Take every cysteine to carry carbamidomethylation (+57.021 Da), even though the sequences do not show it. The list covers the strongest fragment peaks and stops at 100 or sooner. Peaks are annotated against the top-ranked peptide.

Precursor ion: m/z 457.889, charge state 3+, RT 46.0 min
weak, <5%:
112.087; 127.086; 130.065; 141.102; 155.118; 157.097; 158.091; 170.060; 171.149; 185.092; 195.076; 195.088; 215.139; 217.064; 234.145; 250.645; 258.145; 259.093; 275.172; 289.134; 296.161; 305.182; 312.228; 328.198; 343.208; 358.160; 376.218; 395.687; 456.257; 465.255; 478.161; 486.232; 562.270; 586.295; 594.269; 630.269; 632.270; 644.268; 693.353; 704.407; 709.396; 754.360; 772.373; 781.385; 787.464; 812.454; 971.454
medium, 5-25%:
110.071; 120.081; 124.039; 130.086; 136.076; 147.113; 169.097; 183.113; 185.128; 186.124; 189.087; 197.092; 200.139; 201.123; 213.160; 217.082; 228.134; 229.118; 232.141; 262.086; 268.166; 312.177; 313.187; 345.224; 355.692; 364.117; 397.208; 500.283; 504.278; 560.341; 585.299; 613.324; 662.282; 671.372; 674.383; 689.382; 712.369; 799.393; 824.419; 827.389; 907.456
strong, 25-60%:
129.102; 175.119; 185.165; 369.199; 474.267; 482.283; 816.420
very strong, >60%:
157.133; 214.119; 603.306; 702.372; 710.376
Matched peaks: {"imm(H)": 110.071, "imm(R-NH3)": 112.087, "a2+": 157.133, "y1-NH3+": 158.091, "y1+": 175.119, "b2+": 185.128, "y2+": 312.177, "y6++": 355.692, "int SEM[Oxidation]": 364.117, "y3+": 369.199, "y4-NH3+": 465.255, "int SEM[Oxidation]N": 478.161, "y4+": 482.283, "y8++": 486.232, "y10-CH4SO++": 562.270, "y10++": 594.269, "y5+": 613.324, "b6-H2O+": 644.268, "b6+": 662.282, "y6-NH3+": 693.353, "y6+": 710.376, "y7+": 824.419, "y8-CH4SO+": 907.456, "y8+": 971.454}
Putative peptide: ALSEM[Oxidation]NPMLGHR (99%)
Mods: oxidation on M5 | Formula: C56H94N18O18S2 | Theoretical neutral mass: 1370.6435 Da | Intensity explained: 27% | Cleavages seen: 9 of 11
Apparently also in the isolation window: VNVEEIGR (2+), giving b2+ 214.119, y2+ 232.141, b3+ 313.187, y3+ 345.224, y4+ 474.267, y5+ 603.306, y7+ 816.420

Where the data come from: Enzyme: trypsin. MS2 spectra: HCD, acquired on Orbitrap Exploris 480.